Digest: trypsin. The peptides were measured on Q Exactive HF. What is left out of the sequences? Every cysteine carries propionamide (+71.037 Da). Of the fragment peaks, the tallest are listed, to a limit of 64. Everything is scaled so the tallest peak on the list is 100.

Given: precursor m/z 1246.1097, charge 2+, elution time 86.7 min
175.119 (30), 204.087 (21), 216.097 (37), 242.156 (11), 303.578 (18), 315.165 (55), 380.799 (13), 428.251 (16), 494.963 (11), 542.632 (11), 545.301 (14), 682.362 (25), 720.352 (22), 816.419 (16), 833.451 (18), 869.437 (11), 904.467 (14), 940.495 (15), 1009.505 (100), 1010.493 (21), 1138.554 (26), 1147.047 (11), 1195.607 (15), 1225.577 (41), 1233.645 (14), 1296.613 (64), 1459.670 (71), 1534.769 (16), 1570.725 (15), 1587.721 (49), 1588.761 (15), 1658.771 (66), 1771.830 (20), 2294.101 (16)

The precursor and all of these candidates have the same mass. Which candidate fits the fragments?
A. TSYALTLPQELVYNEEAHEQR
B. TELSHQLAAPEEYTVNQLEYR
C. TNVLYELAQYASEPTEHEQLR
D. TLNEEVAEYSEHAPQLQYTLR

Option C.

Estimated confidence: 99%
Annotation: 175.12 y1 +R, 545.30 y4 +EQL, 682.36 y5 +H, 1009.51 y8 +PTE, 1138.55 y9 +E, 1225.58 y10 +S, 1296.61 y11 +A, 1459.67 y12 +Y, 1587.72 y13 +Q, 1658.77 y14 +A, 1771.83 y15 +L, 216.10 b2 +TN, 315.17 b3 +V, 428.25 b4 +L, 720.35 b6 +YE, 833.45 b7 +L, 904.47 b8 +A, 1195.61 b10 +QY, 1570.73 y13-NH3, 816.42 b7-NH3